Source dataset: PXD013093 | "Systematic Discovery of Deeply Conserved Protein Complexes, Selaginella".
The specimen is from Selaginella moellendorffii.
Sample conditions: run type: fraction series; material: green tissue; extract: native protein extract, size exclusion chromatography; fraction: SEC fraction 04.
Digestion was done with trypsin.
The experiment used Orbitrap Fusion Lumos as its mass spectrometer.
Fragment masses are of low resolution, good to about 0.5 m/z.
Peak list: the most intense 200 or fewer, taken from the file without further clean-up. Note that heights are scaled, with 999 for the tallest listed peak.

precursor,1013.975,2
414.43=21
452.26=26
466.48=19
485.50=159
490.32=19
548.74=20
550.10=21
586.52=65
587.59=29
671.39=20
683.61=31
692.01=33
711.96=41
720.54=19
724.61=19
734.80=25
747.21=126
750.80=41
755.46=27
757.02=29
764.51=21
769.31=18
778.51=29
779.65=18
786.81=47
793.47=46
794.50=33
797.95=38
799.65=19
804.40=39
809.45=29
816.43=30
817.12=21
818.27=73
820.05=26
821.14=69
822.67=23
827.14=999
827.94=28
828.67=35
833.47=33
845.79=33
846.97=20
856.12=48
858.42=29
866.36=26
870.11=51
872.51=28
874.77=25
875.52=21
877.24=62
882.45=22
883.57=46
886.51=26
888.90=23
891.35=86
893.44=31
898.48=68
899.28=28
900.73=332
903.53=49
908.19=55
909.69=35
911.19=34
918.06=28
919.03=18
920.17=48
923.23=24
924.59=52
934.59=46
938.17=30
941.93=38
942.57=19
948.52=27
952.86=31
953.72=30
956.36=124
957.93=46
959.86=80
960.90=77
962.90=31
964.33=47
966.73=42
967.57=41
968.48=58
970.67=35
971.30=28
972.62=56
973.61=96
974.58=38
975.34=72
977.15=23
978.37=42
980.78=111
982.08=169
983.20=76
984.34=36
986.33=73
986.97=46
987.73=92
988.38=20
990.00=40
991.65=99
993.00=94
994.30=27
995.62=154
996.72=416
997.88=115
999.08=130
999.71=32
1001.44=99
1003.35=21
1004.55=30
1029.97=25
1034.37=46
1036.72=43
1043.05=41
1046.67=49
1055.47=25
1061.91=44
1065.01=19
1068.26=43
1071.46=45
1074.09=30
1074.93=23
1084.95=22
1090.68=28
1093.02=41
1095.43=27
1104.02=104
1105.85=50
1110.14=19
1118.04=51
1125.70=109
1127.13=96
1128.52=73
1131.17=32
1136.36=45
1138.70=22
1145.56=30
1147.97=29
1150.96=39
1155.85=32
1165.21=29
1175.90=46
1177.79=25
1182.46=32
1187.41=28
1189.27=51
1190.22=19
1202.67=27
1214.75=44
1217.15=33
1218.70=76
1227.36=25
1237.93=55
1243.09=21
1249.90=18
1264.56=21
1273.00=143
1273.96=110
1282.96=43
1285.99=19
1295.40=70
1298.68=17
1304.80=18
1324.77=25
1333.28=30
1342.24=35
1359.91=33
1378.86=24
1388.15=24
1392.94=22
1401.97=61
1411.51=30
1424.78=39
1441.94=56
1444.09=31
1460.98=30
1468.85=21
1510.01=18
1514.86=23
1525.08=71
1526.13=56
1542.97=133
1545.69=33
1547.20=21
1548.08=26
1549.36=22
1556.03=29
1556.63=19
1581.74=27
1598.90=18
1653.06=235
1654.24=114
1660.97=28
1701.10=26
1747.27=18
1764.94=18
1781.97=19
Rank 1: LNM(+15.99)PPGEGEEEELTPAAAR
Chance of being right: 90%
Could also be: n/a
PTMs: oxidation on M3
Theoretical neutral mass: 2025.9313 Da
Intensity explained: 24%
Cleavages seen: 8 of 18
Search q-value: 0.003
Organism: Selaginella moellendorffii
Measured neutral mass: 2025.935 Da
Fragment annotation: 485.50 -> y5, 586.52 -> y6, 828.67 -> y8, 1273.00 -> y12, 1401.97 -> y13, 1556.03 -> y15, 1653.06 -> y16, 827.14 -> y16^2+, 900.73 -> y17^2+, 1542.97 -> b14, 924.59 -> b9-NH3, 1424.78 -> b13-NH3, 587.59 -> y6 isotope, 1273.96 -> y12 isotope, 1654.24 -> y16 isotope